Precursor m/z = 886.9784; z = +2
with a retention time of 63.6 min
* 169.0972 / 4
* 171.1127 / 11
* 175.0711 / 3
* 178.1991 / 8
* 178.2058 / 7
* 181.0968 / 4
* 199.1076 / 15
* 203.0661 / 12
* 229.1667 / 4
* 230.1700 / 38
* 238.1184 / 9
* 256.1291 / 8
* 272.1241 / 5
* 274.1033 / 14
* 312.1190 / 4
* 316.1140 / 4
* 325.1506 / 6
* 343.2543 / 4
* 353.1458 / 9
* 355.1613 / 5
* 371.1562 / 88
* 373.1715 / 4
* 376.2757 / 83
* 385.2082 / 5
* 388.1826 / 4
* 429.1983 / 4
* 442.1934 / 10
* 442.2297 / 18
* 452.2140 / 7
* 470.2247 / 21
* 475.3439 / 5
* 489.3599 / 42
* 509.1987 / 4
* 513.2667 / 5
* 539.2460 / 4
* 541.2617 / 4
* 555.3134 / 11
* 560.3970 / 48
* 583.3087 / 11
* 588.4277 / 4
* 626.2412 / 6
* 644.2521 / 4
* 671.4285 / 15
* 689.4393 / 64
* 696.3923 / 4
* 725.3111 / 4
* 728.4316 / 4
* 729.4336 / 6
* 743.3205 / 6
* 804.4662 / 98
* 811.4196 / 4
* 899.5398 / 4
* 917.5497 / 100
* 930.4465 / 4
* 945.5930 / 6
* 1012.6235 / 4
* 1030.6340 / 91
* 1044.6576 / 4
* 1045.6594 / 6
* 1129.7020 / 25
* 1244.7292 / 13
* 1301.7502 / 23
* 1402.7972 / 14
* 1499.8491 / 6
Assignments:
y1 376.28
y2 489.36
y3 560.40
y4 689.44
y5 804.47
y6 917.55
y7 1030.63
y8 1129.70
y9 1244.73
y10 1301.75
y11 1402.80
y12 1499.85
b2 203.07
b3 274.10
b4 371.16
b7 644.25
b8 743.32
y4-H2O 671.43
y6-H2O 899.54
y7-H2O 1012.62
b4-H2O 353.15
b7-H2O 626.24
b8-H2O 725.31
a2 175.07
int(AP) 169.10
int(PT-CO) 171.11
int(PT-H2O) 181.10
int(PT) 199.11
int(PTG-H2O) 238.12
int(PTG) 256.13
int(GDV) 272.12
int(DEA) 316.11
int(TGDV) 373.17
int(GDVL) 385.21
int(LDEA) 429.20
int(PTGDV) 470.22
int(PTGDVL) 583.31
tag ion 230.17
Best hit: SDAPTGDVLLDEALK(tmt)
ID confidence: confident, 99%
Other candidates: n/a
Chemical formula: C74[13C]4H130N17[15N]O28
Theoretical neutral mass: 1771.9406 Da
Error: +0.9 ppm
Share of listed intensity explained: 86%
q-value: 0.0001
Protein's organism: Mus musculus
Neutral mass: 1771.942 Da
Residues the ladder does not order: S1-D2

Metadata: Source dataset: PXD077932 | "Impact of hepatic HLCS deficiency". Sample organism: Mus musculus. Sample conditions: run type: fraction series; material: liver; genotype: Hlcs floxed; time: 24 h fasted; tmt mix: eGFP-injected control and iCre-injected Hlcs liver knockout; fraction: 7. Proteins were subjected to digestion with trypsin. How were the spectra acquired? On Orbitrap Fusion Lumos, using HCD.